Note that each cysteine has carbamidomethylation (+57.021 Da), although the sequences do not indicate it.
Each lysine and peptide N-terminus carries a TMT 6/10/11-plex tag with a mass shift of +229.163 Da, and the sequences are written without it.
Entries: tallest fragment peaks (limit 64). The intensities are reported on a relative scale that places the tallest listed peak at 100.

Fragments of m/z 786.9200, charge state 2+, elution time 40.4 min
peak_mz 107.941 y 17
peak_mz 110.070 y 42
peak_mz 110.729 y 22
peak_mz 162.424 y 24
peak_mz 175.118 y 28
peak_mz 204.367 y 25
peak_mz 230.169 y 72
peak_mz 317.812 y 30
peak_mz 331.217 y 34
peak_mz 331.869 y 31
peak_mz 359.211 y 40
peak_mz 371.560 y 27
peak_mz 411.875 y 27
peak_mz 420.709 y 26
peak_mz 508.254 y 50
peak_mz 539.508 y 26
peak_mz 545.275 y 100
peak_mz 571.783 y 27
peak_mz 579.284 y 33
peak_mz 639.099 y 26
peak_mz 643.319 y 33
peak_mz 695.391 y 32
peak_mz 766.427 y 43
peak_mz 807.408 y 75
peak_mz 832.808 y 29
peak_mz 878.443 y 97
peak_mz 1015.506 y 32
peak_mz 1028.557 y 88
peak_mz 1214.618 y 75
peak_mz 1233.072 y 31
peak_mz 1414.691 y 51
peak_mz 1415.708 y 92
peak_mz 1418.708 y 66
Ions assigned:
y1: 175.12
y6: 695.39
y7: 766.43
y9: 1028.56
y11: 1214.62
b1: 359.21
b3: 545.28
b5: 807.41
b6: 878.44
b7: 1015.51
b7 2+: 508.25
b9 2+: 579.28
b10 2+: 643.32
a1: 331.22
imm(H): 110.07
whole tag: 230.17
Peptide call: EADYVAHAAQLR - 0.99
PTMs: only the fixed ones
Molecular formula: C66[13C]4H110N19[15N]O21
Theoretical neutral mass: 1571.8259 Da
Intensity explained: 60%
Bond coverage: 8 of 11
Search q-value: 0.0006
Protein: Heme-binding protein 1 (HEBP1, A0ABI7ZAW6)
Residues: 217-228
Precursor neutral mass: 1571.825 Da

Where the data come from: Sampled organism(s): Felis catus. The sample: material: kidney cortex. The peptides come from proteins digested with trypsin. Run on Orbitrap Fusion Lumos.